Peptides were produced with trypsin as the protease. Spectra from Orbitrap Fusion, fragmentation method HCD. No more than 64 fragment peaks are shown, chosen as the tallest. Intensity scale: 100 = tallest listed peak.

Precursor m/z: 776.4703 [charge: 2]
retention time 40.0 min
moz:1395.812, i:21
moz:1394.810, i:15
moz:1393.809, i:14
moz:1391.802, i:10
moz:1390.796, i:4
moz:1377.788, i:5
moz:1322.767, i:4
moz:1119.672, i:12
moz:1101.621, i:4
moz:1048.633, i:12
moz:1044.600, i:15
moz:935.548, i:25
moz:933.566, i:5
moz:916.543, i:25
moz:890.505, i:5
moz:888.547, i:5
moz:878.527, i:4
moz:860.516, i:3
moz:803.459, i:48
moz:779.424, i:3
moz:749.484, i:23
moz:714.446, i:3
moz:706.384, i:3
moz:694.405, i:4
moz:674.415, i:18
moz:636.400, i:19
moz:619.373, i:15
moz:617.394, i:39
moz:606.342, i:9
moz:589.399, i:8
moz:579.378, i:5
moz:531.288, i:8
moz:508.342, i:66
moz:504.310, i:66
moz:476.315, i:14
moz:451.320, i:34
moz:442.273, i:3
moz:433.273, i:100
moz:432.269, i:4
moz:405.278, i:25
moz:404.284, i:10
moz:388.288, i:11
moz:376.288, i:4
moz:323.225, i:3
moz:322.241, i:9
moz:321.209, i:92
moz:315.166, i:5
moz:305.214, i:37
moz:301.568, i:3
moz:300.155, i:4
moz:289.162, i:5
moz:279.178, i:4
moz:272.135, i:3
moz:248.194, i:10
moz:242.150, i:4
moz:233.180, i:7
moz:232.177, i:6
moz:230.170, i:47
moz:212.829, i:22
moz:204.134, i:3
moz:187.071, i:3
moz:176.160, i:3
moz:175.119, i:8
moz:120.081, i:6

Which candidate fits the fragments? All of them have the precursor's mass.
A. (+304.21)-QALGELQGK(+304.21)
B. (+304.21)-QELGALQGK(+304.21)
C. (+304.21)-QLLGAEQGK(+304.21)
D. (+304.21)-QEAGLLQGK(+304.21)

A

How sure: 0.99
Fragment assignments: 187.07 int. GE | 242.15 int. LQ | 300.16 int. LGE | 305.21 tag ion | 405.28 a1 | 433.27 b1 | 451.32 y1 | 476.32 a2 | 504.31 b2 | 508.34 y2 | 589.40 a3 | 617.39 b3 | 619.37 y3-NH3 | 636.40 y3 | 674.42 b4 | 749.48 y4 | 803.46 b5 | 860.52 y5-H2O | 878.53 y5 | 888.55 a6 | 916.54 b6 | 935.55 y6 | 1044.60 b7 | 1048.63 y7 | 1101.62 b8 | 1119.67 y8